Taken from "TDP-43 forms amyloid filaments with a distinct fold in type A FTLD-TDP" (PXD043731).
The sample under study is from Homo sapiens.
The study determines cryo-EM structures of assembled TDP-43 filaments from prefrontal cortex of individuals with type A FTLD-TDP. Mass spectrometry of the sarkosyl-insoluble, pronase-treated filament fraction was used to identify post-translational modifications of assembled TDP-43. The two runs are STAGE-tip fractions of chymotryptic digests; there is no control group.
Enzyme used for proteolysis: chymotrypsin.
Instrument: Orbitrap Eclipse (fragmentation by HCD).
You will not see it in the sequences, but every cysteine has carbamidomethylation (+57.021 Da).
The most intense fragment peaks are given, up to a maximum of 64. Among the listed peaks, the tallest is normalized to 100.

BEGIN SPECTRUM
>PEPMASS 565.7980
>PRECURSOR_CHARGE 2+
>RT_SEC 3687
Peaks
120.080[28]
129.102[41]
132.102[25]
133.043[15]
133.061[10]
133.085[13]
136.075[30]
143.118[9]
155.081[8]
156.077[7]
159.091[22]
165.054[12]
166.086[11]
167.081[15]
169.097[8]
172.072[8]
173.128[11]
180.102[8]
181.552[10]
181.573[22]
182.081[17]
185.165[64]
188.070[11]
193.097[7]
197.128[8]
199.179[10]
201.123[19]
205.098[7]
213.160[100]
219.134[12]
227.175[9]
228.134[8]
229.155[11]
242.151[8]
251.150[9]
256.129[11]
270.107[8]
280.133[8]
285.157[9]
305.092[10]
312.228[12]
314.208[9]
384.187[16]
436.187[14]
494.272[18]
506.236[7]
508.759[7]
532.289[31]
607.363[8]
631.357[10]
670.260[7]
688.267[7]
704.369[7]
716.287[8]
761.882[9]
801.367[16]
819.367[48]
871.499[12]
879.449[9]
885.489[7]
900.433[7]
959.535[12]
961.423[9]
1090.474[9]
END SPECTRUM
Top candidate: LVVPASQCGSL, 99%
Modifications: only the fixed ones | Chemical formula: C48H83N13O16S | Monoisotopic mass: 1129.5801 Da | Intensity explained: 36% | Bond coverage: 5 of 10 | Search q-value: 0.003
Marked peaks: y1 132.102, C(cam) immonium 133.043, a2 185.165, y2-H2O 201.123, b2 213.160, y2 219.134, int. PAS 256.129, int. CGS 305.092, b3 312.228, int. PASQ 384.187, y4 436.187, y8 819.367